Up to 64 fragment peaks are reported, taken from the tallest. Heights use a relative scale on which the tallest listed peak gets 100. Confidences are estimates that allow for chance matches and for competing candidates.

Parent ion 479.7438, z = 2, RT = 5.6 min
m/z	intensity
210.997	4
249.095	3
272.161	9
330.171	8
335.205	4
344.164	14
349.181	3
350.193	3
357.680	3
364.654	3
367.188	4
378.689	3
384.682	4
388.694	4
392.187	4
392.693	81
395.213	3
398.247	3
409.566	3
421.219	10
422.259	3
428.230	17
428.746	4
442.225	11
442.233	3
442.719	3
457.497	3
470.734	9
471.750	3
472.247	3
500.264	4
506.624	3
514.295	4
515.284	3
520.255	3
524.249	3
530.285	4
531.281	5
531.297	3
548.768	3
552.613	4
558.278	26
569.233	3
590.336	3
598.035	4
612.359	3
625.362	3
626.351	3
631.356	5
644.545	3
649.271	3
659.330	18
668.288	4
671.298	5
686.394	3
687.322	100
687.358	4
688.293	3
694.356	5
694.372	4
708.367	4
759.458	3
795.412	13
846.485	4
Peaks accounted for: y3 = 272.161; y7 = 795.412; b3 = 421.219; b4 = 558.278; b5 = 687.322; b5++ = 344.164; b6++ = 392.693; b7++ = 442.225; y5-H2O = 520.255; a4 = 530.285; a5 = 659.330; p-H2O++ = 470.734; internal TRH = 395.213
Proposed sequence: YTRHEPVG 99%
Mods: none | Mass error: +6.5 ppm | Share of listed intensity explained: 61% | Bonds covered: 6 of 7 | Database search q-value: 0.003 | Source protein: Aldehyde dehydrogenase, mitochondrial (Aldh2, P47738) | Position in protein: 172-179 | Neutral mass: 957.473 Da

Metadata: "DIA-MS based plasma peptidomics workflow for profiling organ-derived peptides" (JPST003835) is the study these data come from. Species sampled: Mus musculus. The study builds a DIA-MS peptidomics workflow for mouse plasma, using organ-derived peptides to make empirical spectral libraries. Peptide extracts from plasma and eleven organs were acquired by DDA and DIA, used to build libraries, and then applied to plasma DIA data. Sample details: material: liver; extract: endogenous peptide extract. Enzyme: none (no digestion step). The spectra were recorded on timsTOF HT.